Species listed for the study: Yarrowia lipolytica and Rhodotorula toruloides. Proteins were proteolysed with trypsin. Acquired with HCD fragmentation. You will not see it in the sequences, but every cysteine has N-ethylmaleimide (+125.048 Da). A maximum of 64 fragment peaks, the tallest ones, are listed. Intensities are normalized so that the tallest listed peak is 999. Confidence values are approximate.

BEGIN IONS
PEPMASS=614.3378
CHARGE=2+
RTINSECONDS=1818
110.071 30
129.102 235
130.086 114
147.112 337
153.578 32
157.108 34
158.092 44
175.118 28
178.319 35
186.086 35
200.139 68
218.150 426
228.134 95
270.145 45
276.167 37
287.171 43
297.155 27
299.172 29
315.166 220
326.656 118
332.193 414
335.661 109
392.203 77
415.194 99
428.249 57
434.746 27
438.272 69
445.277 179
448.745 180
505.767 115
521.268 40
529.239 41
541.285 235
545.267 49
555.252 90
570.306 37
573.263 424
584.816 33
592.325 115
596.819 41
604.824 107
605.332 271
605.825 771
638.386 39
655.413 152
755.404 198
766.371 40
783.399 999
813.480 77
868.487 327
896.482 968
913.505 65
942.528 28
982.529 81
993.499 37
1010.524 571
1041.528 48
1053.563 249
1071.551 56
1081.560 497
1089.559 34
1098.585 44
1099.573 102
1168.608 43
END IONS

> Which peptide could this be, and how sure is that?
REEGTPLLNAK
Match probability: 0.99
Close rivals: -

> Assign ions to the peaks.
{"147.112": "y1", "218.150": "y2", "332.193": "y3", "445.277": "y4", "655.413": "y6", "813.480": "y8", "942.528": "y9", "415.194": "b3", "573.263": "b5", "335.661": "b6(2+)", "783.399": "b7", "392.203": "b7(2+)", "896.482": "b8", "448.745": "b8(2+)", "1010.524": "b9", "505.767": "b9(2+)", "1081.560": "b10", "541.285": "b10(2+)", "129.102": "y1-18", "130.086": "y1-17", "200.139": "y2-18", "315.166": "y3-17", "428.249": "y4-17", "638.386": "y6-17", "1053.563": "y10-18", "555.252": "b5-18", "326.656": "b6-18(2+)", "766.371": "b7-17", "993.499": "b9-17", "545.267": "a5", "755.404": "a7", "868.487": "a8", "982.529": "a9", "605.332": "precursor-18(2+)", "605.825": "precursor-17(2+)", "158.092": "int(NA-28)", "186.086": "int(NA)", "228.134": "int(LN)", "299.172": "int(LNA)", "438.272": "int(PLLN)"}

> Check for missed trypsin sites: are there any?
The peptide has 1, after R1.